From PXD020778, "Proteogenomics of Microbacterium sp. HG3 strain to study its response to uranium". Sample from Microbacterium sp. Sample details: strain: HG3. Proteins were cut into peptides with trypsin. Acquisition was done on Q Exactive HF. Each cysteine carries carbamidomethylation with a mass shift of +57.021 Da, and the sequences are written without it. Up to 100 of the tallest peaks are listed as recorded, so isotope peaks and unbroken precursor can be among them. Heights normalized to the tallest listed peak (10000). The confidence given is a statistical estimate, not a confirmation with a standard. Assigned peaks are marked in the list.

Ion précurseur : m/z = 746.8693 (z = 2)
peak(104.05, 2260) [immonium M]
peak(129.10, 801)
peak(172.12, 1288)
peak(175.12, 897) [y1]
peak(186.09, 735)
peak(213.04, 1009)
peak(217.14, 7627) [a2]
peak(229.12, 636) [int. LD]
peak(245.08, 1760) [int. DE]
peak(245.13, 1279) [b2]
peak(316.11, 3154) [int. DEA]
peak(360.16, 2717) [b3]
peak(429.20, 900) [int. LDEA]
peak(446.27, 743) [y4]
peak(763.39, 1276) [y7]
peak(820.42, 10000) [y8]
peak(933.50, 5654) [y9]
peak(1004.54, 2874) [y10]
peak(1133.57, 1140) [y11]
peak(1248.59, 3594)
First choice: MLDEALGSTEGLTR (secure)
PTMs: none; Theoretical neutral mass: 1491.7239 Da; Precursor error: +0.1 ppm; Share of listed intensity explained: 85%; Bonds covered: 8 of 13; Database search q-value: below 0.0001; Order not shown by the fragments: M1-L2, S8-E10, G11-T13